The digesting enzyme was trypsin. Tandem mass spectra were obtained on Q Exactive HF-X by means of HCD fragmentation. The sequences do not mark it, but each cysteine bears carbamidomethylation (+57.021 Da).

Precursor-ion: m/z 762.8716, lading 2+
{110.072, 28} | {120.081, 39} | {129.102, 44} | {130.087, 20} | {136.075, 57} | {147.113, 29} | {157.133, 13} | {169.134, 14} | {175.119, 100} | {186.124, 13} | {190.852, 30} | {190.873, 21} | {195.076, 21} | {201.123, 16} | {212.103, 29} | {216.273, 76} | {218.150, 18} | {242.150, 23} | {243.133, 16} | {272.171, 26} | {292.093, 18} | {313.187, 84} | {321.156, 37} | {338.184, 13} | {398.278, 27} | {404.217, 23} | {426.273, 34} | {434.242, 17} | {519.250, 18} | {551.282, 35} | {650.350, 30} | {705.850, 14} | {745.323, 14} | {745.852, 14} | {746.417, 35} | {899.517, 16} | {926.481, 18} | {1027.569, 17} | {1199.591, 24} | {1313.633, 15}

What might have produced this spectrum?
NPNGDTYIVFGEAK (confident)

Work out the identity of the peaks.
136.075 (immonium Y); 129.102 (y1-H2O); 120.081 (immonium F); 551.282 (y5); 746.417 (y7-NH3); 650.350 (y6); 212.103 (b2); 147.113 (y1); 1199.591 (y11); 404.217 (y4); 195.076 (b2-NH3); 130.087 (y1-NH3); 218.150 (y2); 201.123 (y2-NH3); 1313.633 (y12); 705.850 (y13++)

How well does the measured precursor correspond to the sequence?
With a calculated m/z of 762.8701, the error comes to +2.0 ppm.

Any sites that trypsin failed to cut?
No, none.